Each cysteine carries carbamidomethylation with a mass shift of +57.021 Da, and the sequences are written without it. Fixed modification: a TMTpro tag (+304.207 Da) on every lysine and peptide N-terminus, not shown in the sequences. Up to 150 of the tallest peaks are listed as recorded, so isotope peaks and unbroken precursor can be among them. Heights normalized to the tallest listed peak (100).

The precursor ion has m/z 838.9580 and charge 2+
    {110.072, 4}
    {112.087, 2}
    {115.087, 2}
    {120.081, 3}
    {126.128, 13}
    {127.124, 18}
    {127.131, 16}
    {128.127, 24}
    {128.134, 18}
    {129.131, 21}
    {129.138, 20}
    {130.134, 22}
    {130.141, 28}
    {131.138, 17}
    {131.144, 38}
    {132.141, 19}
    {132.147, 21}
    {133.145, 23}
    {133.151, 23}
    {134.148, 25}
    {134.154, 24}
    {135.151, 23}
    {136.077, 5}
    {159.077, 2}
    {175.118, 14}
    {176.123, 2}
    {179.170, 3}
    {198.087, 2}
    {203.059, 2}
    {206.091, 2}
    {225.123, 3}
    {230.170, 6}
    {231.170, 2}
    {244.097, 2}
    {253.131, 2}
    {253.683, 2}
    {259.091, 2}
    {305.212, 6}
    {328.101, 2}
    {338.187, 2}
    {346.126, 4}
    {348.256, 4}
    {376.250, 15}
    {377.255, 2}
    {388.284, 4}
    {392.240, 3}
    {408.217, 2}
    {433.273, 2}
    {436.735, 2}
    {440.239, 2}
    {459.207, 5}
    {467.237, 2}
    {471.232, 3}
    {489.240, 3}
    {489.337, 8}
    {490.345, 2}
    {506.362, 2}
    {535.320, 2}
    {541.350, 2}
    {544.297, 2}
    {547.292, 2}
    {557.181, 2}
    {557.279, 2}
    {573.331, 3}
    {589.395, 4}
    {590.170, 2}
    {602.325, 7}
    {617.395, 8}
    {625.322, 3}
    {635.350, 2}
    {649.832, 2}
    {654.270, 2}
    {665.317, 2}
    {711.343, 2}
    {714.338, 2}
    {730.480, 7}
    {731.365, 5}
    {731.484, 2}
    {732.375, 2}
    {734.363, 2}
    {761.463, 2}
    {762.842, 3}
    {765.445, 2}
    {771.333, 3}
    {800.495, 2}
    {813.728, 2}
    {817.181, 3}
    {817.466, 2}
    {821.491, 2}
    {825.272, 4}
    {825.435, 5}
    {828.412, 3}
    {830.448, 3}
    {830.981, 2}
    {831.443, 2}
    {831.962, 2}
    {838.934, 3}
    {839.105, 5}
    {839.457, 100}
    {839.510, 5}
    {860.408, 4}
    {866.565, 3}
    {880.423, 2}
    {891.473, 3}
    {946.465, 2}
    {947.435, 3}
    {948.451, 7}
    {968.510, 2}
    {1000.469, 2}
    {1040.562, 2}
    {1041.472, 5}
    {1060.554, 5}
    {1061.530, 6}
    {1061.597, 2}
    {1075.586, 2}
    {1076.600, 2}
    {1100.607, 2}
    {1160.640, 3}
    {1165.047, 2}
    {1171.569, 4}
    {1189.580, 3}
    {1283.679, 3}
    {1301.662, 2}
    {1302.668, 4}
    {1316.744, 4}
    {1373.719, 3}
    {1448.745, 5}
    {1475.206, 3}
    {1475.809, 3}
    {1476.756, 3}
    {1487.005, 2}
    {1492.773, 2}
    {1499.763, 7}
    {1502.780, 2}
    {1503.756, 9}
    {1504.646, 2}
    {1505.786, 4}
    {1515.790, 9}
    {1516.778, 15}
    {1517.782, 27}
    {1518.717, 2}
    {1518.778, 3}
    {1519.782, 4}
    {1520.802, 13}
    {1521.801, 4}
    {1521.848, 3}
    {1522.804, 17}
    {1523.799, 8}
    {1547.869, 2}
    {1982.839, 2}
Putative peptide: ALQISEEIQGER
Confidence: 99%
Mods: only the fixed ones
Backbone bonds with an ion: 10 of 11
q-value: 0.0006
Protein: Tetratricopeptide repeat protein 19, mitochondrial (TTC19, Q6DKK2)
Protein positions: 263-274
Species: Homo sapiens
Explained peaks: 112.09 is R-NH3 immonium; 126.13 is tag reporter; 127.12 is tag reporter; 127.13 is tag reporter; 128.13 is tag reporter; 128.13 is tag reporter; 129.13 is tag reporter; 129.14 is tag reporter; 130.13 is tag reporter; 130.14 is tag reporter; 131.14 is tag reporter; 131.14 is tag reporter; 132.14 is tag reporter; 132.15 is tag reporter; 133.15 is tag reporter; 133.15 is tag reporter; 134.15 is tag reporter; 134.15 is tag reporter; 135.15 is tag reporter; 175.12 is y1; 176.12 is y1 M+1; 305.21 is cleaved tag; 346.13 is internal SEE; 348.26 is a1; 376.25 is b1; 377.26 is b1 M+1; 459.21 is internal ISEE; 471.23 is y4-H2O; 489.24 is y4; 489.34 is b2; 490.35 is b2 M+1; 589.40 is a3; 602.33 is y5; 617.40 is b3; 714.34 is y6-NH3; 730.48 is b4; 731.37 is y6; 731.48 is b4 M+1; 732.38 is y6 M+1; 800.50 is b5-NH3; 830.45 is precursor-NH3++; 860.41 is y7; 947.44 is y8; 1075.59 is b7; 1171.57 is y10-NH3; 1283.68 is y11-H2O; 1301.66 is y11; 1316.74 is b9; 1502.78 is b11

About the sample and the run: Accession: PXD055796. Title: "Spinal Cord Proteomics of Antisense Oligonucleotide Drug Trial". Sample species: Homo sapiens. Experimental condition: run type: fraction series; material: spinal cord tissue; extract: high-pH reversed-phase peptide fraction; fraction: 55. Proteins were digested with trypsin. Fragment spectra were generated by HCD and measured on Orbitrap Astral.